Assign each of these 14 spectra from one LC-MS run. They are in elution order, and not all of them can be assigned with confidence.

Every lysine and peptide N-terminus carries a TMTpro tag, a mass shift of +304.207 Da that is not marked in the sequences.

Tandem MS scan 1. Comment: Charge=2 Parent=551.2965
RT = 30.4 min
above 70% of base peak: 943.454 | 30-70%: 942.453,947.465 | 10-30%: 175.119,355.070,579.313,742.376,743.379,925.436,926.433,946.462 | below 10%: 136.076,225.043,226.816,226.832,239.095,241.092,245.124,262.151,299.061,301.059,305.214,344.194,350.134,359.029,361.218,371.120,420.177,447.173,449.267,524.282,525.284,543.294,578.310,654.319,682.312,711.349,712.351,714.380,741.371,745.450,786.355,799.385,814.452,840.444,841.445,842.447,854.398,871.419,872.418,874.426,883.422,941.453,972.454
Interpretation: SGEYVSR
Estimated confidence: 90%
Fragment assignments: 175.119: y1 | 262.151: y2 | 361.218: y3 | 524.282: y4 | 449.267: b2 | 578.310: b3 | 741.371: b4 | 840.444: b5 | 245.124: y2-NH3 | 344.194: y3-NH3 | 136.076: immonium Y | 305.214: tag ion

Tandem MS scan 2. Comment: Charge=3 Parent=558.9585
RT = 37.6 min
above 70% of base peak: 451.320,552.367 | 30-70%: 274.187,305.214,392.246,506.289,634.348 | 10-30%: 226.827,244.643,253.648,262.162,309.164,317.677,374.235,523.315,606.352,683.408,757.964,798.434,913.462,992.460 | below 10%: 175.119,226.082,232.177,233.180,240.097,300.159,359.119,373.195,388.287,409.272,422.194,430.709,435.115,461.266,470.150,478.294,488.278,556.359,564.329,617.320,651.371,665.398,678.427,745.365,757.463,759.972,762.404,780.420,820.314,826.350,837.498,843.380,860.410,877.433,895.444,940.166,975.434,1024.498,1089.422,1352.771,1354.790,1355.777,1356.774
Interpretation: SNQQDDMTK
Estimated confidence: 99%
Fragment assignments: 451.320: y1 | 552.367: y2 | 683.408: y3 | 798.434: y4 | 913.462: y5 | 392.246: b1 | 506.289: b2 | 634.348: b3 | 762.404: b4 | 877.433: b5 | 992.460: b6 | 665.398: y3-H2O | 780.420: y4-H2O | 895.444: y5-H2O | 1024.498: y6-NH3 | 488.278: b2-H2O | 617.320: b3-NH3 | 860.410: b5-NH3 | 975.434: b6-NH3 | 478.294: a2 | 606.352: a3 | 359.119: int. QDD | 305.214: tag ion

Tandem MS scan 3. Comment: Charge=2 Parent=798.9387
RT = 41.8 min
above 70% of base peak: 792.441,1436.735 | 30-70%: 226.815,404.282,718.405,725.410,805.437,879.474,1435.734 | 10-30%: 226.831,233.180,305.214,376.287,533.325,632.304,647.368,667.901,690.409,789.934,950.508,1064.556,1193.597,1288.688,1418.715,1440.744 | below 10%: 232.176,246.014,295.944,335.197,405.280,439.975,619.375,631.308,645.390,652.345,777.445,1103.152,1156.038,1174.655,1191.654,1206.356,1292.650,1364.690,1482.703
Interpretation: VENASPKDE
Estimated confidence: 99%
Fragment assignments: 792.441: y4 | 879.474: y5 | 950.508: y6 | 1064.556: y7 | 1193.597: y8 | 404.282: b1 | 533.325: b2 | 647.368: b3 | 718.405: b4 | 805.437: b5 | 667.901: b7 2+ | 725.410: b8 2+ | 376.287: a1 | 619.375: a3 | 690.409: a4 | 777.445: a5 | 789.934: p-H2O 2+ | 645.390: int. PKD | 305.214: tag ion

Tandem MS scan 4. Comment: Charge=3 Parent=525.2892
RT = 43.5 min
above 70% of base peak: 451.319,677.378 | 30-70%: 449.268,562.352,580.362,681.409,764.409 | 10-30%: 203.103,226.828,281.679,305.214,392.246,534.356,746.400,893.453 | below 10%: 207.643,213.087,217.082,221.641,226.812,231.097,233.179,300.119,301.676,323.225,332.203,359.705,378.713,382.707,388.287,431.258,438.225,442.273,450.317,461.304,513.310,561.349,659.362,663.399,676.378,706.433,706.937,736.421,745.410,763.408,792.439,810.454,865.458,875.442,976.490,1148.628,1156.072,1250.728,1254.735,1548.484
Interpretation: SGLDSETEK
Estimated confidence: 99%
Fragment assignments: 451.319: y1 | 580.362: y2 | 681.409: y3 | 810.454: y4 | 392.246: b1 | 449.268: b2 | 562.352: b3 | 677.378: b4 | 764.409: b5 | 893.453: b6 | 281.679: y2-H2O 2+ | 663.399: y3-H2O | 332.203: y3-H2O 2+ | 792.439: y4-H2O | 431.258: b2-H2O | 659.362: b4-H2O | 746.400: b5-H2O | 875.442: b6-H2O | 976.490: b7-H2O | 534.356: a3 | 865.458: a6 | 203.103: int. ET-CO | 213.087: int. ET-H2O | 217.082: int. SE | 231.097: int. ET | 305.214: tag ion

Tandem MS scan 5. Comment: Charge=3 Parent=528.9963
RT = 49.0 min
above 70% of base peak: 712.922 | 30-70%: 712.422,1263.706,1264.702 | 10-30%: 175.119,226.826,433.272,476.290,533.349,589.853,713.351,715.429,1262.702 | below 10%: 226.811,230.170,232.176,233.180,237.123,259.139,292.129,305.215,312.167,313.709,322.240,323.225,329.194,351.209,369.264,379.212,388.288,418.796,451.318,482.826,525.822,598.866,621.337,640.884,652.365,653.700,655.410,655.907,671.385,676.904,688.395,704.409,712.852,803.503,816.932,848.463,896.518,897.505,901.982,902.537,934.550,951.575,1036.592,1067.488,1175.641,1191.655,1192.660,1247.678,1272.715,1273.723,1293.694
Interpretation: KVQTMITR
Estimated confidence: 90%
Fragment assignments: 175.119: y1 | 621.337: y5 | 848.463: y7 | 369.264: b1 2+ | 418.796: b2 2+ | 482.826: b3 2+ | 533.349: b4 2+ | 598.866: b5 2+ | 655.410: b6 2+ | 259.139: y2-NH3 | 305.215: tag ion | 655.907: b6 2+ iso1

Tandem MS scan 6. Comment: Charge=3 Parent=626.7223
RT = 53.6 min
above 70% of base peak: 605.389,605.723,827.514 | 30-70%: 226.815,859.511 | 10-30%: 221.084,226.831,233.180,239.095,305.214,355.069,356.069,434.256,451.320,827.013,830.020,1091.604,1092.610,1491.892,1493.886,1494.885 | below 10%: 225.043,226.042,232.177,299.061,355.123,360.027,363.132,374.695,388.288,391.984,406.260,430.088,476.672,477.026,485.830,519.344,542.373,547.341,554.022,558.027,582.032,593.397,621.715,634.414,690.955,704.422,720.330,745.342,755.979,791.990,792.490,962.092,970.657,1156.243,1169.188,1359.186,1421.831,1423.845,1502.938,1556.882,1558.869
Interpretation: ELM[+15.9949]TISKK
Estimated confidence: 90%
Fragment assignments: 451.320: y1 | 970.657: y3 | 485.830: y3 2+ | 542.373: y4 2+ | 434.256: b1 | 547.341: b2 | 406.260: a1 | 519.344: a2 | 605.389: p-CH4SO 3+ | 305.214: tag ion | 605.723: p-CH4SO 3+ iso1

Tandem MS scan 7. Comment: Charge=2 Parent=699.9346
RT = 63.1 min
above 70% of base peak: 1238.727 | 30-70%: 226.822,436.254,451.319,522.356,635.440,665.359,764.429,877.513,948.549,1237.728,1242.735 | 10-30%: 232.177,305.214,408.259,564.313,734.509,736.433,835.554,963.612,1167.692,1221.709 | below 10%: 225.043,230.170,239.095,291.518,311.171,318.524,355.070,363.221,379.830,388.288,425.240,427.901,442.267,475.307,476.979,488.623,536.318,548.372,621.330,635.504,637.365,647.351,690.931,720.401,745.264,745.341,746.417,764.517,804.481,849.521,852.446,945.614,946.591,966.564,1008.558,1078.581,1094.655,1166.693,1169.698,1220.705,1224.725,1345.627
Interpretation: MQTVLAK
Estimated confidence: 99%
Fragment assignments: 451.319: y1 | 522.356: y2 | 635.440: y3 | 734.509: y4 | 835.554: y5 | 963.612: y6 | 436.254: b1 | 564.313: b2 | 665.359: b3 | 764.429: b4 | 877.513: b5 | 948.549: b6 | 946.591: y6-NH3 | 647.351: b3-H2O | 746.417: b4-H2O | 408.259: a1 | 536.318: a2 | 637.365: a3 | 736.433: a4 | 849.521: a5 | 690.931: p-H2O 2+ | 442.267: int. QTVL | 305.214: tag ion

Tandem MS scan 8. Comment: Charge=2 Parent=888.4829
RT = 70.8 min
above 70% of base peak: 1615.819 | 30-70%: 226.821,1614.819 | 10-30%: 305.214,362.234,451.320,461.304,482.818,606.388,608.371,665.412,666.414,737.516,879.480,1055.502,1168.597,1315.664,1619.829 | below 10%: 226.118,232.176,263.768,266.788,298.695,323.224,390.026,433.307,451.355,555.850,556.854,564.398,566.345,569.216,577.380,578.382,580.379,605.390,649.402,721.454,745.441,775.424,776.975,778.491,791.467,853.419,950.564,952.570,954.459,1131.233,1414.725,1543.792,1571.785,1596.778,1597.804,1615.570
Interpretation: GVFITTSGFTSQAR
Estimated confidence: 90%
Fragment assignments: 853.419: y8 | 954.459: y9 | 1055.502: y10 | 1168.597: y11 | 1315.664: y12 | 1414.725: y13 | 362.234: b1 | 461.304: b2 | 608.371: b3 | 721.454: b4 | 433.307: a2 | 580.379: a3 | 879.480: p-H2O 2+ | 305.214: tag ion

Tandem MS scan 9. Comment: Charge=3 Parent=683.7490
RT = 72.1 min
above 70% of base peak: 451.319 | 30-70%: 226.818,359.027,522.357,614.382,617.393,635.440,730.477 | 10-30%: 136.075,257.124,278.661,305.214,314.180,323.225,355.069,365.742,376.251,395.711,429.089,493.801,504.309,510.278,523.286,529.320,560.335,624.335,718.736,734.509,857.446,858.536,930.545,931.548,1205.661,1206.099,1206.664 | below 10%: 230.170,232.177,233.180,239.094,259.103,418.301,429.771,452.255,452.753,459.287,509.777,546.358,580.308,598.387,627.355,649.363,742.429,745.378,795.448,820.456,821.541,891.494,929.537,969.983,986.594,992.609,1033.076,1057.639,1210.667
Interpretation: AQIIQQAGNSVLAK
Estimated confidence: 99%
Fragment assignments: 451.319: y1 | 522.357: y2 | 635.440: y3 | 734.509: y4 | 821.541: y5 | 992.609: y7 | 376.251: b1 | 504.309: b2 | 617.393: b3 | 730.477: b4 | 858.536: b5 | 986.594: b6 | 1057.639: b7 | 459.287: y6-H2O 2+ | 257.124: int. QQ | 259.103: int. GNS | 305.214: tag ion

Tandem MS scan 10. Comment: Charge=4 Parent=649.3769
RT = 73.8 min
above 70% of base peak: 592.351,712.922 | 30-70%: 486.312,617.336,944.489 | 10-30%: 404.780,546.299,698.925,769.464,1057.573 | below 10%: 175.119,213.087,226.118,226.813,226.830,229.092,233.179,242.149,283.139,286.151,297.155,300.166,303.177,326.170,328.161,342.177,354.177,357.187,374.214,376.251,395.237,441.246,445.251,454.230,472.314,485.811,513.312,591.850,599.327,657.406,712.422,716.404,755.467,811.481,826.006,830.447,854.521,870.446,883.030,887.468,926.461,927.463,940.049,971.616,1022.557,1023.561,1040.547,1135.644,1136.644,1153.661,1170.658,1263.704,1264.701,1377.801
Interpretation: AKYPDLQIIGGNVATAAGAR
Estimated confidence: 99%
Fragment assignments: 175.119: y1 | 303.177: y3 | 374.214: y4 | 445.251: y5 | 546.299: y6 | 617.336: y7 | 716.404: y8 | 830.447: y9 | 887.468: y10 | 944.489: y11 | 1057.573: y12 | 1170.658: y13 | 376.251: b1 | 404.780: b2 2+ | 971.616: b3 | 486.312: b3 2+ | 592.351: b5 2+ | 712.922: b7 2+ | 769.464: b8 2+ | 826.006: b9 2+ | 854.521: b10 2+ | 883.030: b11 2+ | 940.049: b12 2+ | 286.151: y3-NH3 | 357.187: y4-NH3 | 599.327: y7-H2O | 300.166: y7-H2O 2+ | 870.446: y10-NH3 | 927.463: y11-NH3 | 1040.547: y12-NH3 | 213.087: int. PD | 229.092: int. GGN | 242.149: int. LQ | 326.170: int. PDL | 328.161: int. GGNV | 342.177: int. IGGN | 454.230: int. PDLQ

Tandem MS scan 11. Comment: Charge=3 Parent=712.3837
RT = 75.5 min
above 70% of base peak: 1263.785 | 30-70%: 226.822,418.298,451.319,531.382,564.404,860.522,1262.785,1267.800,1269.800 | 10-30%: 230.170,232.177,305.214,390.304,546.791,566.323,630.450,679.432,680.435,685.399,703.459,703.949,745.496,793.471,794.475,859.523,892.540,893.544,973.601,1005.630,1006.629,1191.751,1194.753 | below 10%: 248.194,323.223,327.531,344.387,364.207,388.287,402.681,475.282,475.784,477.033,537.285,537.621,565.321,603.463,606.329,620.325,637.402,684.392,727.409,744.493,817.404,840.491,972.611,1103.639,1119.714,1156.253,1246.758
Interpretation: LHGDLHDFMQWK
Estimated confidence: 99%
Fragment assignments: 451.319: y1 | 637.402: y2 | 418.298: b1 | 727.409: b4 | 364.207: b4 2+ | 840.491: b5 | 546.791: b7 2+ | 620.325: b8 2+ | 390.304: a1 | 305.214: tag ion

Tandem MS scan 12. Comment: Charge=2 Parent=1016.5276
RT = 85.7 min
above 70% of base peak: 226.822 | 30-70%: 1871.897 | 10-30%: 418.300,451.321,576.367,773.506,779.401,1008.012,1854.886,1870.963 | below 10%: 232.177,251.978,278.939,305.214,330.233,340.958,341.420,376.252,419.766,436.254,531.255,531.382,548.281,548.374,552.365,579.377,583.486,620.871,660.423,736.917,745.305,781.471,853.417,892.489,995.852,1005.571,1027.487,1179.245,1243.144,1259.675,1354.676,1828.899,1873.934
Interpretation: MNQTLLSSFGTPFER
Estimated confidence: 99%
Fragment assignments: 548.281: y4 | 853.417: y7 | 1027.487: y9 | 436.254: b1 | 779.401: b4 | 892.489: b5 | 1005.571: b6 | 531.255: y4-NH3 | 1008.012: p-NH3 2+ | 305.214: tag ion

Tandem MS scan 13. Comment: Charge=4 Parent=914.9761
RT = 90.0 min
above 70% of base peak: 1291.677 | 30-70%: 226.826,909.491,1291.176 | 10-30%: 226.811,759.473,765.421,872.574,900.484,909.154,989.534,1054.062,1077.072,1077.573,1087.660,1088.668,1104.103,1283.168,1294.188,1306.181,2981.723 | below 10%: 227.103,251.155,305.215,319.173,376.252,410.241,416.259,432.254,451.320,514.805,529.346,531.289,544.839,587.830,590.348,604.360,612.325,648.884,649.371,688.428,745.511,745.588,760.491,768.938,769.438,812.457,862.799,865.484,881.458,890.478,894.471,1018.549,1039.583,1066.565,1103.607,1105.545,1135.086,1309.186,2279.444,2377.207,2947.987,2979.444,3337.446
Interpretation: GLNVMQNLLTAHPDVQAVFAQNDEM[+15.9949]ALGALR
Estimated confidence: 60%
Fragment assignments: 416.259: y4 | 529.346: y5 | 1105.545: y10 | 688.428: b4 | 1018.549: b16 2+ | 1054.062: b17 2+ | 1103.607: b18 2+ | 812.457: y8-CH4SO | 305.215: tag ion

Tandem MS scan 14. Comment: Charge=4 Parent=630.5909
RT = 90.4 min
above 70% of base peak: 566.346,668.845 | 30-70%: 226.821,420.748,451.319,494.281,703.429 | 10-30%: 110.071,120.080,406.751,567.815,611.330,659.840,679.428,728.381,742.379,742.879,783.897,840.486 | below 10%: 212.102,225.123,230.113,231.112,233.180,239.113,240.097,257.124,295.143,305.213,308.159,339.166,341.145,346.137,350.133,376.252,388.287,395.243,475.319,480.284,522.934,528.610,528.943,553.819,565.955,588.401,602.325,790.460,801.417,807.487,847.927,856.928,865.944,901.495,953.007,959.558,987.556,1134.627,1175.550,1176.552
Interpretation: AVLDHFFSDFTQQLDK
Estimated confidence: 99%
Fragment assignments: 451.319: y1 | 566.346: y2 | 679.428: y3 | 807.487: y4 | 376.252: b1 | 475.319: b2 | 588.401: b3 | 703.429: b4 | 840.486: b5 | 420.748: b5 2+ | 987.556: b6 | 494.281: b6 2+ | 1134.627: b7 | 567.815: b7 2+ | 611.330: b8 2+ | 668.845: b9 2+ | 742.379: b10 2+ | 856.928: b12 2+ | 790.460: y4-NH3 | 395.243: y4-H2O 2+ | 602.325: b8-H2O 2+ | 659.840: b9-H2O 2+ | 783.897: b11-H2O 2+ | 847.927: b12-H2O 2+ | 959.558: a6 | 212.102: int. TQ-H2O | 230.113: int. TQ | 257.124: int. QQ | 295.143: int. FF | 350.133: int. FSD | 110.071: immonium H | 120.080: immonium F | 305.213: tag ion | 742.879: b10 2+ iso1

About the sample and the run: The digest was prepared with trypsin. Mass spectrometer: Orbitrap Fusion Lumos.